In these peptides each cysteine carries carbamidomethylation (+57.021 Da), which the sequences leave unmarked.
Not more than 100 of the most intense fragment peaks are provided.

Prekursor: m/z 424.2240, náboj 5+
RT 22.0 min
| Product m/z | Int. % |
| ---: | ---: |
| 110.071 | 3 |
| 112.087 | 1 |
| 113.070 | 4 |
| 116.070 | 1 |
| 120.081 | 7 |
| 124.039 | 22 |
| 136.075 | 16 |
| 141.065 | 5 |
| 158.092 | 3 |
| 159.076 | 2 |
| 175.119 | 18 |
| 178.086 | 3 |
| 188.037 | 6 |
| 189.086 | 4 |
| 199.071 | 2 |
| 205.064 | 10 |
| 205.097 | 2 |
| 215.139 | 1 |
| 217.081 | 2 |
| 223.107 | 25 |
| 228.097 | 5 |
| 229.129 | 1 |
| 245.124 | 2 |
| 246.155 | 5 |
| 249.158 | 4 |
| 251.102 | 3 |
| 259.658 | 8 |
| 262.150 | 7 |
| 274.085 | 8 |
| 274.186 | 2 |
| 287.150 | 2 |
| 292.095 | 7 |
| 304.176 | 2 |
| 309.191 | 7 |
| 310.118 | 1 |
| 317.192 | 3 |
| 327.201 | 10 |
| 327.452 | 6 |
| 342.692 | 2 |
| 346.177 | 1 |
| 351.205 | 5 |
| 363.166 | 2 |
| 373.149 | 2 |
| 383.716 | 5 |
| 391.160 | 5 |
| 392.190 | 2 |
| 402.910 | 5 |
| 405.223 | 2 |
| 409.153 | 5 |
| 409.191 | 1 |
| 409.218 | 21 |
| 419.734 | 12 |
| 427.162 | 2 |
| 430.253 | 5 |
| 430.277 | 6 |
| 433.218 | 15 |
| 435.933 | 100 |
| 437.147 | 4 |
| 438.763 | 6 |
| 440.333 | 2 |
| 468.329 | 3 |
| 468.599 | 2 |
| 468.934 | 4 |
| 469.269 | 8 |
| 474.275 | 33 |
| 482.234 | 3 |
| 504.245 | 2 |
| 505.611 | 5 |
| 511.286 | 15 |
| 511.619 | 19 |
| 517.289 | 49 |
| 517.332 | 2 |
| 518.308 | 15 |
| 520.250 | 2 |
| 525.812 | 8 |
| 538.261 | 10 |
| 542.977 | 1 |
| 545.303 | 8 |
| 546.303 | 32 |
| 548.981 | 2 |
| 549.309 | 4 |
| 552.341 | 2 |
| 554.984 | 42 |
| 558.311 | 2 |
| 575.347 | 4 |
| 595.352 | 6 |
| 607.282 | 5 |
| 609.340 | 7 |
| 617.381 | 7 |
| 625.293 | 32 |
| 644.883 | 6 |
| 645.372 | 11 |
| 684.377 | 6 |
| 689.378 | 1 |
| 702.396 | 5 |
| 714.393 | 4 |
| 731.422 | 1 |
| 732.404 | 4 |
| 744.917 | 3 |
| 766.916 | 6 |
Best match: GM[Oxidation]SYLEDVRLVHRDLAAR, 99%
PTMs: oxidation on M2 | Theoretical neutral mass: 2116.0848 Da | Precursor mass error: -0.5 ppm | From protein: Receptor tyrosine-protein kinase erbB-2 (ERBB2, P04626) | Location: 832-849 | Order not fixed by the main ion series: G1-M2
Peak annotations: H immonium (110.071) | R-NH3 immonium (112.087) | Y immonium (136.075) | b2-CH4SO (141.065) | y1-NH3 (158.092) | y1 (175.119) | b2 (205.064) | int. SY-CO (223.107) | b3-CH4SO (228.097) | y2-NH3 (229.129) | y2 (246.155) | int. SY (251.102) | b3-H2O (274.085) | b3 (292.095) | y3 (317.192) | y6-NH3(2+) (342.692) | y6(2+) (351.205) | b4-CH4SO (391.160) | y10(3+) (402.910) | int. HRD (409.191) | y7(2+) (419.734) | y4 (430.277) | y11(3+) (435.933) | b4-H2O (437.147) | int. VRLV (468.329) | y8(2+) (469.269) | y12(3+) (474.275) | b5-CH4SO (504.245) | y13(3+) (517.289) | y9(2+) (525.812) | y5 (545.303) | y14(3+) (554.984) | y10-NH3(2+) (595.352) | y15(3+) (609.340) | y11-NH3(2+) (644.883) | y6-NH3 (684.377) | y12-NH3(2+) (702.396) | y13-NH3(2+) (766.916)

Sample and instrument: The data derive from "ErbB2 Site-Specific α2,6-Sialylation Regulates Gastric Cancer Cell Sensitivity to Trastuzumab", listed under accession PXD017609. The sample was sourced from Homo sapiens. Sample conditions: material: ErbB2 immunoprecipitate, gel band. Proteins were subjected to digestion with trypsin. Measured on Orbitrap Fusion (HCD).